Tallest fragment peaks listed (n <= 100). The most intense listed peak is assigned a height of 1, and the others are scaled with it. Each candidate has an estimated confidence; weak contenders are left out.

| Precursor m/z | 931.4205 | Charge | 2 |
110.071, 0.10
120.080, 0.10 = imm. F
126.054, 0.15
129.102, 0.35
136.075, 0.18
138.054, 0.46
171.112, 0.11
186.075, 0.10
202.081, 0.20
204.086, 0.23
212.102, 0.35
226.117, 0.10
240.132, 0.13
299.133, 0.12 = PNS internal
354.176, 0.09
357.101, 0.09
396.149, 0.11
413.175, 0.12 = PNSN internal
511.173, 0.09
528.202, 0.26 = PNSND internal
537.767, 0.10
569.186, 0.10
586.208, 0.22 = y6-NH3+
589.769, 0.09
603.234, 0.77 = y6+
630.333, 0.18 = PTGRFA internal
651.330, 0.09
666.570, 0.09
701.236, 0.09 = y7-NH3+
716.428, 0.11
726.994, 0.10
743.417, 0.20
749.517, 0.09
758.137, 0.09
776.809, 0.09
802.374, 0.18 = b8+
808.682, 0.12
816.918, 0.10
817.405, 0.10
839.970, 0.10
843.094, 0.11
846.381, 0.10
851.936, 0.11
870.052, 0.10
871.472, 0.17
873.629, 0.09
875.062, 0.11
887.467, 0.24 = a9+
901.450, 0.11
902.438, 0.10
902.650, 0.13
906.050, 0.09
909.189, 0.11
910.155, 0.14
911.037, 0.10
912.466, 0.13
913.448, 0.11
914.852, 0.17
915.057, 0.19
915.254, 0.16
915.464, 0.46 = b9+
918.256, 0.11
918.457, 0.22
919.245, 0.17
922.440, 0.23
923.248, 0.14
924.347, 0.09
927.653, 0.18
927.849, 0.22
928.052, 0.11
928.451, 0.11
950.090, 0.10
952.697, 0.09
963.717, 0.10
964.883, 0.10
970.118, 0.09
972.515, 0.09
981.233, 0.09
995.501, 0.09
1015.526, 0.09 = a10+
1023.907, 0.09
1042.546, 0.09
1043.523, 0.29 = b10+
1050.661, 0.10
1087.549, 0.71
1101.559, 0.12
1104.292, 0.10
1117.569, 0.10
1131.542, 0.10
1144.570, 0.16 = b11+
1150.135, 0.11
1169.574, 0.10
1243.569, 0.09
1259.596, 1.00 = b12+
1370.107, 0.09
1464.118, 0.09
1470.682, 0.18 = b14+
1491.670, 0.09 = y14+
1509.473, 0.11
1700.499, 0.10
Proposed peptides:
#1 GDPTGRFAIQTDPNSNDG (90%)
Theoretical neutral mass: 1860.8238 Da | Mass error: +1.4 ppm | Share of listed intensity explained: 29% | Protein match: Cadherin-2 (CDH2, P19022) | Position in protein: 425-442 | Precursor neutral mass: 1860.826 Da | Order not fixed by the main ion series: G1-T4, G5-A8, P13-N14, S15-G18

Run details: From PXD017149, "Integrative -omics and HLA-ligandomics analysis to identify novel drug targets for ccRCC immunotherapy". The biological material was derived from Homo sapiens. The sample: material: tumor tissue; clinical group: clear cell renal cell carcinoma; extract: HLA class II peptides (Tü39 and L243 immunoprecipitation). Take into account that no protease digestion was applied to these peptides. Instrument: LTQ Orbitrap, HCD.